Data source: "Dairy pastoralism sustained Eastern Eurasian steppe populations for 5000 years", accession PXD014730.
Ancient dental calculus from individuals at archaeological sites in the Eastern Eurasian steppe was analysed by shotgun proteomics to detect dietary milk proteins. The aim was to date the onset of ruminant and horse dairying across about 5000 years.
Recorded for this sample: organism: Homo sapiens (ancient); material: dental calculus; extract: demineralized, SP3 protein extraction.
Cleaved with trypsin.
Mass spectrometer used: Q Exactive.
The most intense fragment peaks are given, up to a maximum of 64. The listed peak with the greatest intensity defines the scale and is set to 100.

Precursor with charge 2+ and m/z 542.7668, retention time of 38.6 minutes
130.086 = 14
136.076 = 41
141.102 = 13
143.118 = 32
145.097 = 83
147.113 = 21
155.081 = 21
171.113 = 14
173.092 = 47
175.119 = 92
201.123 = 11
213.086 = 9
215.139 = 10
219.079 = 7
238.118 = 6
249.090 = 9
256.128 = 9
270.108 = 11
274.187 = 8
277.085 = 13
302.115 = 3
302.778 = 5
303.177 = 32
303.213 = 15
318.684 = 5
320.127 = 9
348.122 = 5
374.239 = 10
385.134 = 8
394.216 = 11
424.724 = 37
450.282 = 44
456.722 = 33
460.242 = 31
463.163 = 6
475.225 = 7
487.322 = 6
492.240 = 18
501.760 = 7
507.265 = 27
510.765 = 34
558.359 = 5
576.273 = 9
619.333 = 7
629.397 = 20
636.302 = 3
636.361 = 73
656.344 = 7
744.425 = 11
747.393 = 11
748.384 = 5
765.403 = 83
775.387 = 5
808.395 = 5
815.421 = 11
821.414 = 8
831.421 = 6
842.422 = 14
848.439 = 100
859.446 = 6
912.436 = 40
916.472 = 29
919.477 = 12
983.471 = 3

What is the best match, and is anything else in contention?
TAM(+15.99)EWFKR (prob. 0.99)

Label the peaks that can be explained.
y6-64: 848.439
y1: 175.119
a2: 145.097
y5: 765.403
y4: 636.361
b2: 173.092
y3: 450.282
y6: 912.436
y6-64^2+: 424.724
precursor-64^2+: 510.765
y6^2+: 456.722
y7-64^2+: 460.242
b2-18: 155.081
y7^2+: 492.240
y2: 303.213
internal M(+15.99)E: 277.085
y7-64: 919.477
y5-18: 747.393
b3-64: 256.128
b3: 320.127
internal M(+15.99)E-28: 249.090
internal AM(+15.99): 219.079
y4-17: 619.333
internal M(+15.99)EW: 463.163
internal AM(+15.99)E: 348.122
y4^2+: 318.684
b3-18: 302.115
y7: 983.471

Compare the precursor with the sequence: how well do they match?
+1.7 ppm, based on a calculated m/z of 542.7659.

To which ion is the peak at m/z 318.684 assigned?
The ion at m/z 318.684 is y4^2+, corresponding to the last 4 residues (WFKR), charge 2+.

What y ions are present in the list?
y1, y2, y3, y4, y5, y6 and y7.

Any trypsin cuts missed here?
Count: 1. Location: after K7.